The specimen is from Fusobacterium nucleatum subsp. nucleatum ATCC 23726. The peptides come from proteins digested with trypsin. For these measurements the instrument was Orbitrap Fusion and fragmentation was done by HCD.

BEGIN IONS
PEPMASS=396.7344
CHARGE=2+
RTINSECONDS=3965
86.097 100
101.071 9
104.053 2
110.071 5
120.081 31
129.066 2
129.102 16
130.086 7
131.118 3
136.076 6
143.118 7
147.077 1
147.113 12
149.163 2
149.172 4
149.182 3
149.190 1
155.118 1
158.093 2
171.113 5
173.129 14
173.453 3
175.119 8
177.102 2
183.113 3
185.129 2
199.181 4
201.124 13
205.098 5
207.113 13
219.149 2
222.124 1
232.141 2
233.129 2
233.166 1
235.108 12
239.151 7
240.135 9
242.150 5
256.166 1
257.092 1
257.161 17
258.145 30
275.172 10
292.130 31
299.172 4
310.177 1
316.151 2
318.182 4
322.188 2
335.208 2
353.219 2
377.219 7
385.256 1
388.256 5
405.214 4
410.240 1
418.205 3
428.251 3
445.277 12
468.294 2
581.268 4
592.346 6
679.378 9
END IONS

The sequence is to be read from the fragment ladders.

The precursor has m/z 396.7344 and charge 2+, which gives a neutral mass of 791.454 Da.

y ladder as read from the C-terminus, with water plus a proton (19.018) as the base:
y1 147.113: +128.095 = K
y2 275.172: +128.059 = Q
y3 388.256: +113.084 = L/I
y4 445.277: +57.021 = G
y5 592.346: +147.069 = F
y6 679.378: +87.032 = S
MH+ - last y ion: 113.08 = L/I

b ladder, starting at 1.007 for a proton, read from the N-terminus:
b2 201.124: +200.117 = perhaps L/I + S, or T + V (order unknown)
b4 405.214: +204.090 = perhaps F + G (order unknown)
Step from the last b ion to MH+ less water: 369.24 = residues not identified by this step

The peptide in the match is ISFGLQK, at 791.454 Da by calculation. Telling L from I takes more than these masses.

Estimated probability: 0.99
Marked peaks:
imm L/I	86.10
imm Q	101.07
imm F	120.08
y1-H2O+	129.10
y1-NH3+	130.09
int GL-CO	143.12
y1+	147.11
int GL	171.11
a2+	173.13
int FG-CO	177.10
b2-H2O+	183.11
b2+	201.12
int FG	205.10
int SF-CO	207.11
int SF	235.11
int LQ	242.15
y2-H2O+	257.16
y2-NH3+	258.15
y2+	275.17
int SFG	292.13
int GLQ	299.17
int FGL	318.18
a4+	377.22
y3+	388.26
b4+	405.21
y4-NH3+	428.25
y4+	445.28
y5+	592.35
y6+	679.38